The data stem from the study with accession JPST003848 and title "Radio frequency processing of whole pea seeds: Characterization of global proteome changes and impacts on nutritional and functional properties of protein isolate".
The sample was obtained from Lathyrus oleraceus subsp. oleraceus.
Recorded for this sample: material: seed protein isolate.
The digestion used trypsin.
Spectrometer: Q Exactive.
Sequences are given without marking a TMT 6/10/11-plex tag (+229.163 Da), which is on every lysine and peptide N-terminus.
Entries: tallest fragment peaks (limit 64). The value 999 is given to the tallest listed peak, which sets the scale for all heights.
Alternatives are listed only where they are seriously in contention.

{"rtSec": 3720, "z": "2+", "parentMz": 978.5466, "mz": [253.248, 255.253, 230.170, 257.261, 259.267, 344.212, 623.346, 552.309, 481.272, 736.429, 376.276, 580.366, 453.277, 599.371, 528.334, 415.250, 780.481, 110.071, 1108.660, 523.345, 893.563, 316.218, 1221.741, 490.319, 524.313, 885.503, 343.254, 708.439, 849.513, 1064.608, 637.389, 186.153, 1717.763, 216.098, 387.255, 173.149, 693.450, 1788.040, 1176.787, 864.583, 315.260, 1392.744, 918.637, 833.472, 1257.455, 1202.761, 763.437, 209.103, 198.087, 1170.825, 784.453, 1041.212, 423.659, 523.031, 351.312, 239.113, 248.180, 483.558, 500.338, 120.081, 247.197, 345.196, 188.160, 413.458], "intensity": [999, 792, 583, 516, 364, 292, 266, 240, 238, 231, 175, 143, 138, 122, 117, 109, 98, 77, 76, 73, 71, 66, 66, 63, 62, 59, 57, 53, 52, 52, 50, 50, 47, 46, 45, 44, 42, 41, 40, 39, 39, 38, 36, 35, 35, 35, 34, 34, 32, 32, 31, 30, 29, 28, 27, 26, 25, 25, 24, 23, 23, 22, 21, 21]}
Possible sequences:
#1 NALAYATHTFFNK, probability 0.99
PTMs: only the fixed ones | Molecular formula: C86[13C]8H140N20[15N]2O23 | Error: +5.9 ppm | Share of listed intensity explained: 25% | Taxon: Pisum sativum | Residues whose order the peaks leave open: Y5-A6, T7-H8
Interpreted peaks:
230.170: whole tag
344.212: b1
376.276: y1
599.371: b4
528.334: b3
415.250: b2
110.071: H immonium
316.218: a1
490.319: y2
885.503: y5
637.389: y3
387.255: a2
833.472: b6
784.453: y4
500.338: a3
120.081: F immonium
Likely co-fragmented peptide: NHAALISQLSLGFK/2 at m/z 979.09, with b2 481.272, y2 523.345, b3 552.309, y3 580.366, b4 623.346, y4 693.450, b5 736.429, y5 780.481, b6 849.513, y6 893.563, b8 1064.608, y8 1108.660, y9 1221.741